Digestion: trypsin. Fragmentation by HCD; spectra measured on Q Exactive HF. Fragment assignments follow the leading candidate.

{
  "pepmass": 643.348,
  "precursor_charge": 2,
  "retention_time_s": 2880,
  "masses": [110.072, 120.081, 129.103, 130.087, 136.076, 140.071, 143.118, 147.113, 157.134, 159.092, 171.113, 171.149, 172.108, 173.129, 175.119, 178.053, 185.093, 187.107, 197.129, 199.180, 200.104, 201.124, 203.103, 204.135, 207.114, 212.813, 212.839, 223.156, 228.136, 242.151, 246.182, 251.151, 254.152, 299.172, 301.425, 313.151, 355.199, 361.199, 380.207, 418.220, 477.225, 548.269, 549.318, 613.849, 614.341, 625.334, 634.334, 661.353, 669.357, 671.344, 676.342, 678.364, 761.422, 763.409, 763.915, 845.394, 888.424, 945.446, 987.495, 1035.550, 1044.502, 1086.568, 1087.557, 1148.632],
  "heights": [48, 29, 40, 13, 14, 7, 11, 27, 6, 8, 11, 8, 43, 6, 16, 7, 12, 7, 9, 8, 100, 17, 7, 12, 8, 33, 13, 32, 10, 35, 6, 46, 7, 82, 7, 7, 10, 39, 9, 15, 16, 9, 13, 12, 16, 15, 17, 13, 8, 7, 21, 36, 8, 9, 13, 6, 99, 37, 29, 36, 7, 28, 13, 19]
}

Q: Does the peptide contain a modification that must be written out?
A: The answer is no.

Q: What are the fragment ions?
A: 110.072 imm(H); 120.081 imm(F); 129.103 y1-H2O; 130.087 y1-NH3; 147.113 y1; 187.107 y2-NH3; 204.135 y2; 223.156 a2; 242.151 int. LAG; 251.151 b2; 380.207 b3-H2O; 548.269 y6; 661.353 y7; 1035.550 y10; 1148.632 y11

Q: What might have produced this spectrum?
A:
- HLFNILAGSEGK (very high)